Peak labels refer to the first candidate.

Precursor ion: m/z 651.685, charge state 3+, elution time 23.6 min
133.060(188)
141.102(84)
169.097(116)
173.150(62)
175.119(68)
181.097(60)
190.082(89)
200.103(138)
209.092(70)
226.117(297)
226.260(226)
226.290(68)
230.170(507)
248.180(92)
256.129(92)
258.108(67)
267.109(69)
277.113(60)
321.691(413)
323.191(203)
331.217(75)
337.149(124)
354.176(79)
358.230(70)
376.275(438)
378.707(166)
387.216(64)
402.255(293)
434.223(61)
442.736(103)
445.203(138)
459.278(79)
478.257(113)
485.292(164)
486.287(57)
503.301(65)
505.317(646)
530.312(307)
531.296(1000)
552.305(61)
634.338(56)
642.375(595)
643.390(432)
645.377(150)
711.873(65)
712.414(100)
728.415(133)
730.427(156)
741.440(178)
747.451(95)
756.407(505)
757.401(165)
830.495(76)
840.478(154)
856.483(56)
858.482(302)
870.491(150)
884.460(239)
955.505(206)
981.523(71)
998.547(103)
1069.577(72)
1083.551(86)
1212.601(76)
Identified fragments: 376.275 [y1 +K(+229.16)]; 505.317 [y2 +E]; 642.375 [y3 +H]; 321.691 [y3²⁺]; 741.440 [y4 +V]; 870.491 [y5 +E]; 998.547 [y6 +Q]; 1069.577 [y7 +A]; 711.873 [y10²⁺ +PQQ]; 331.217 [b1 +(+229.16)-T]; 402.255 [b2 +A]; 531.296 [b3 +T(+27.99)]; 756.407 [b5 +PQ]; 884.460 [b6 +Q]; 955.505 [b7 +A]; 1083.551 [b8 +Q]; 1212.601 [b9 +E]; 981.523 [y6-NH3]; 503.301 [a3]; 728.415 [a5]; 200.103 [internal QA]; 226.117 [internal PQ]; 258.108 [internal QE]; 267.109 [internal HE]; 354.176 [internal PQQ]; 230.170 [whole tag]
Likeliest peptide: (+229.16)-TAT(+27.99)PQQAQEVHEK(+229.16)
Assignment confidence: fairly high
Elemental formula: C78[13C]8H139N21[15N]2O28
Monoisotopic mass: 1952.0369 Da
Matched intensity: 58%
Protein's organism: Homo sapiens
Residues the ladder does not order: P4-Q5

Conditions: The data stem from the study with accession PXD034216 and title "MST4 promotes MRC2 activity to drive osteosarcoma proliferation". Species: Homo sapiens. Experimental condition: strain: SaOS-2; material: osteosarcoma cells; tmt mix: MST4 overexpression and empty vector control, three replicates each. Proteolysis was carried out with trypsin. Setup: Orbitrap Fusion, HCD.